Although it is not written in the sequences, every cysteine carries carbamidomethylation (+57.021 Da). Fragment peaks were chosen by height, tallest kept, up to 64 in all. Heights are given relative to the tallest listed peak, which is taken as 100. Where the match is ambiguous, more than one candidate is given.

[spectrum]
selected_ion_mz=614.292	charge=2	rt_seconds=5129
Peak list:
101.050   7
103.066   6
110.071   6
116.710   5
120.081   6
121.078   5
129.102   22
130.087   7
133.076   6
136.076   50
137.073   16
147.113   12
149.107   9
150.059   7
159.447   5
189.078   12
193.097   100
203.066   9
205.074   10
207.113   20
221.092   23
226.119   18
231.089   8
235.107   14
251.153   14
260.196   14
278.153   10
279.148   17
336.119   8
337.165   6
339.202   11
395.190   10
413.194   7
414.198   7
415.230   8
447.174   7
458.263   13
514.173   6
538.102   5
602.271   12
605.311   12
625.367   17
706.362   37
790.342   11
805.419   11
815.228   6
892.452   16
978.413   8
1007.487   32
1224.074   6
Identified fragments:
ion	m/z
y1 +K	147.113
y2 +L	260.196
y5 +TED	605.311
y6 +T	706.362
y7 +V	805.419
y8 +S	892.452
y9 +D	1007.487
b2 +GY	221.092
b3 +D	336.119
y1-H2O	129.102
y1-NH3	130.087
a2	193.097
internal-DS	203.066
internal-TTED	447.174
Imm-Y	136.076
Hits:
1. GYDSVTTEDLK (prob. 0.99)
Calculated monoisotopic mass: 1226.5667 Da
Cleavages seen: 7 of 10
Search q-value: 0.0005
Protein match: transketolase (LOC112282252, A0A2K1KHY8)
Residues: 164-174
Organism: Physcomitrium patens
Termini: one end was not made by the enzyme
Order taken from the database: G1-Y2, T7-D9

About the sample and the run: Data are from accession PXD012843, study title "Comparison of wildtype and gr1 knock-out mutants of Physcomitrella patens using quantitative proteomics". Species sampled: Physcomitrium patens. Sample conditions: material: protonema; treatment: high light; time: 1 h; mixed genotypes: wild type background (plastid roGFP2 sensor line) and gr1 knockout. The enzyme used for digestion was trypsin. For these measurements the instrument was Q Exactive and fragmentation was done by HCD.